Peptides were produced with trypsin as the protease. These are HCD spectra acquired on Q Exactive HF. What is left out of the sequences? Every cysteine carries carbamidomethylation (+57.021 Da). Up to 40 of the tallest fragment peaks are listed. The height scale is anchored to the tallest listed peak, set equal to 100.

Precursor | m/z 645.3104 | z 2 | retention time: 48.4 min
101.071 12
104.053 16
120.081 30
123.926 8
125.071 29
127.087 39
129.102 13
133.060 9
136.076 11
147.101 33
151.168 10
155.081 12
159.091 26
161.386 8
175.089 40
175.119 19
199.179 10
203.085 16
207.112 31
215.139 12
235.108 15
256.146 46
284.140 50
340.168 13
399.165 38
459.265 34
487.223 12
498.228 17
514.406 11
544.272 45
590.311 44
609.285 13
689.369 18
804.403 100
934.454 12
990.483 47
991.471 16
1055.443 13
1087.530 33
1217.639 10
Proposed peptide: AMPWDVMGGVAR (confidence 0.99)
Theoretical neutral mass: 1288.6056 Da
Error: +0.5 ppm
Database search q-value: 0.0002
Order taken from the database: A1-M2, G8-A11
Explained peaks:
101.071 12 ?
104.053 16 imm(M)
120.081 30 ?
123.926 8 ?
125.071 29 ?
127.087 39 ?
129.102 13 ?
133.060 9 ?
136.076 11 ?
147.101 33 ?
151.168 10 ?
155.081 12 ?
159.091 26 imm(W)
161.386 8 ?
175.089 40 a(2)
175.119 19 y(1)
199.179 10 ?
203.085 16 b(2)
207.112 31 ?
215.139 12 ?
235.108 15 ?
256.146 46 int PW-CO
284.140 50 int PW
340.168 13 ?
399.165 38 int PWD
459.265 34 y(5)
487.223 12 y(9)-NH3++
498.228 17 ?
514.406 11 ?
544.272 45 y(10)++
590.311 44 y(6)
609.285 13 ?
689.369 18 y(7)
804.403 100 y(8)
934.454 12 ?
990.483 47 y(9)
991.471 16 ?
1055.443 13 ?
1087.530 33 y(10)
1217.639 10 ?